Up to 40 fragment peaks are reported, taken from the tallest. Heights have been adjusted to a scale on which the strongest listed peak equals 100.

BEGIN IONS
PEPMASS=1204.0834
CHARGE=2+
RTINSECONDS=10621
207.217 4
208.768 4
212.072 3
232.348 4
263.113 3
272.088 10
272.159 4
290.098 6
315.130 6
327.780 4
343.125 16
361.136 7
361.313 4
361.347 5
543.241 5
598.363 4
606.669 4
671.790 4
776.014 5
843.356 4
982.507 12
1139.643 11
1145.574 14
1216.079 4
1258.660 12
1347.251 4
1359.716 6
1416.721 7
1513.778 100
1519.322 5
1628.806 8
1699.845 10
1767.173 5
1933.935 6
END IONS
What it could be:
- SDSALSFADPGTLYGNLFNVYR, confident
Chemical formula: C109H159N27O35; Calculated monoisotopic mass: 2406.1492 Da; Error: +1.3 ppm; Matched intensity: 72%; Observed mass: 2406.152 Da
Interpreted peaks: 272.088 -> b3-H2O+, 272.159 -> int. SAL, 290.098 -> b3+, 343.125 -> b4-H2O+, 361.136 -> b4+, 543.241 -> b6-H2O+, 982.507 -> y8+, 1145.574 -> y9+, 1258.660 -> y10+, 1359.716 -> y11+, 1416.721 -> y12+, 1513.778 -> y13+, 1628.806 -> y14+, 1699.845 -> y15+, 1933.935 -> y17+

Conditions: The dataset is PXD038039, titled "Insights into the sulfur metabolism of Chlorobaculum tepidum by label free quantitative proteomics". Species of origin: Chlorobaculum tepidum TLS. Recorded for this sample: material: whole cell lysate; time: 40 hours post incubation. Peptides were generated by digestion with trypsin. Tandem mass spectra were obtained by HCD.